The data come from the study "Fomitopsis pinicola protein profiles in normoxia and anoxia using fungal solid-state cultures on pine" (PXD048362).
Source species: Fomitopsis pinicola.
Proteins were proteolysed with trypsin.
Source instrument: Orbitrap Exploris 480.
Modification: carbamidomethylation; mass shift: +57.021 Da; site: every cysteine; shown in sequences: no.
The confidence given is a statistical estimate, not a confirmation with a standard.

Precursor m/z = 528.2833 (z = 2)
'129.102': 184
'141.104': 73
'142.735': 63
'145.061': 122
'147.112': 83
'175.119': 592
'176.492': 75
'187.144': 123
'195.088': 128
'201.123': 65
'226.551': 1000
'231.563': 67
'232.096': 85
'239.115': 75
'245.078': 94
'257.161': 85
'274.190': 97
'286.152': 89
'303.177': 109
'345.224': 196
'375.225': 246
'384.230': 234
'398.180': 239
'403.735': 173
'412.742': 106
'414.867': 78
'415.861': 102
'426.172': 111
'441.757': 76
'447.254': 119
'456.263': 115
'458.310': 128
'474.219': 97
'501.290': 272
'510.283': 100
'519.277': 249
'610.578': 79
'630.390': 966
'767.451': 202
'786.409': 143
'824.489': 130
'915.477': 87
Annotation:
630.39  y6+
175.12  y1+
519.28  parent-H2O++
375.23  y7-H2O++
398.18  a5+
384.23  y7++
767.45  y7+
345.22  y3+
403.74  y8-H2O++
195.09  int GH
458.31  y4+
145.06  b2+
447.25  y9-H2O++
456.26  y9++
426.17  b5+
412.74  y8++
274.19  y2+
257.16  y2-NH3+
232.10  b3+
239.12  int HT
Candidates:
* SGSGHTAIAVR (99%)
Mods: none; Mass error: +0.1 ppm; Bonds covered: 8 of 10; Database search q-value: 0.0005; Neutral mass: 1054.552 Da; Peptide ends: one end was not made by the enzyme